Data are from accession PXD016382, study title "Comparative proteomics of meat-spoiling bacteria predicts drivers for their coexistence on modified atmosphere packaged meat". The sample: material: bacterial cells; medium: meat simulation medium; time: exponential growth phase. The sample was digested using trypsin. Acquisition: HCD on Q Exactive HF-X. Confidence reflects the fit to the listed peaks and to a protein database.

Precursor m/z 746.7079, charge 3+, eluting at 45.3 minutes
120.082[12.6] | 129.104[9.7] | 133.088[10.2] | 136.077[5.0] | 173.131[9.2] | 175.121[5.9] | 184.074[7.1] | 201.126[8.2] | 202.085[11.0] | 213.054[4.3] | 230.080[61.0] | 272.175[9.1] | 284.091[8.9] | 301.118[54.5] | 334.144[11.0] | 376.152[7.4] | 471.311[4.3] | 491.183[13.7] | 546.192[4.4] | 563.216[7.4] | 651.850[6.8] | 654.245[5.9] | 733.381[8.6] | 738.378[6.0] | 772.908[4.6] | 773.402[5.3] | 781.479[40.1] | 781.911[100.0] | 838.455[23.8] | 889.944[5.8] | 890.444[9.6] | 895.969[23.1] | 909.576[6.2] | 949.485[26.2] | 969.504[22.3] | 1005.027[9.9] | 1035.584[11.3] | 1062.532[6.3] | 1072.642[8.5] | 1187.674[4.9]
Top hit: NDAFDLPYDDYKPNVAKPR
Assignment confidence: confident
Other possibilities: none found
Theoretical neutral mass: 2237.0753 Da; Precursor error: +11.9 ppm; Matched intensity: 83%; Backbone bonds with an ion: 15 of 18; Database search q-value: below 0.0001; Neutral mass: 2237.102 Da; Residues whose order the peaks leave open: P13-V15, A16-K17
Fragment annotation: y13++ = 781.911 | b2 = 230.080 | b3 = 301.118 | y7 = 781.479 | y14++ = 838.455 | y15++ = 895.969 | y16++ = 969.504 | int. PYDD = 491.183 | immonium F = 120.082 | a2 = 202.085 | int. DAF = 334.144 | y17++ = 1005.027 | y2 = 272.175 | b3-NH3 = 284.091 | y12++ = 733.381 | y9 = 1072.642 | int. PYD = 376.152 | b5 = 563.216 | y11++ = 651.850 | y18++ = 1062.532 | y8 = 909.576 | y1 = 175.121 | int. PYDDY = 654.245 | y13-NH3++ = 773.402 | immonium Y = 136.077 | y10 = 1187.674 | y13-H2O++ = 772.908 | b5-NH3 = 546.192 | y4 = 471.311 | b2-NH3 = 213.054